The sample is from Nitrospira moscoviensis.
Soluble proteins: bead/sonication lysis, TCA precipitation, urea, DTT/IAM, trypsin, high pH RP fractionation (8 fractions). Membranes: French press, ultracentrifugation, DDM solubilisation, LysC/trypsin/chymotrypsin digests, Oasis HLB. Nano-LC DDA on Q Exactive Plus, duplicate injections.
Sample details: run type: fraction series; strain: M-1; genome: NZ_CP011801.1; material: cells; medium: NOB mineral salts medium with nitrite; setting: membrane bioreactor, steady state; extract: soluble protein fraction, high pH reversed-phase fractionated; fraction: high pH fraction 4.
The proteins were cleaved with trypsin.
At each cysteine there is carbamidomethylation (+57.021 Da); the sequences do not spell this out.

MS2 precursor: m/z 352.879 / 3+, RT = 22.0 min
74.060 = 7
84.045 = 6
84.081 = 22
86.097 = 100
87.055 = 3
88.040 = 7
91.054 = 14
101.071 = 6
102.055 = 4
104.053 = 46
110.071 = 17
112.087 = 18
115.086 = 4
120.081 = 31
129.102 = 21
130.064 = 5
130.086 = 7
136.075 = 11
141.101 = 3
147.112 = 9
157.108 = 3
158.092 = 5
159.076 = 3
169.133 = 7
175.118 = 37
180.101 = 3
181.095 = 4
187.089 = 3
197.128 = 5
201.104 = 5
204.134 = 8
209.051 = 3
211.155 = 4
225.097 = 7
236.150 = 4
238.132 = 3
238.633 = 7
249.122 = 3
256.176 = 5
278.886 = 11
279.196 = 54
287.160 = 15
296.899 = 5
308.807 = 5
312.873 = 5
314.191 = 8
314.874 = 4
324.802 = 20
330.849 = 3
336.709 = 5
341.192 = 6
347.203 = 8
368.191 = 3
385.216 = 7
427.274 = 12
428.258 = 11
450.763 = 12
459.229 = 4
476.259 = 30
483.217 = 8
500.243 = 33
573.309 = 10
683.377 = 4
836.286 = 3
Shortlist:
#1 RVEDILRR (prob. 0.99)
Modified residues: none | Formula: C44H81N17O13 | Calculated mass: 1055.6200 Da | Matched intensity: 49% | Bonds covered: 5 of 7 | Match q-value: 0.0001 | Protein: Uroporphyrinogen decarboxylase (hemE, A0A0K2G989) | Species: Nitrospira moscoviensis
Matched peaks: {"84.05": "imm E-H2O", "86.10": "imm L/I", "88.04": "imm D", "102.06": "imm E", "112.09": "imm R-NH3", "120.08": "b2-NH3²⁺", "157.11": "y1-H2O", "158.09": "y1-NH3", "175.12": "y1", "256.18": "b2", "279.20": "y4²⁺", "314.19": "y2-NH3", "336.71": "y5²⁺", "347.20": "parent-NH3³⁺", "368.19": "b3-NH3", "385.22": "b3", "427.27": "y3-NH3", "450.76": "y7²⁺", "483.22": "b4-NH3", "500.24": "b4"}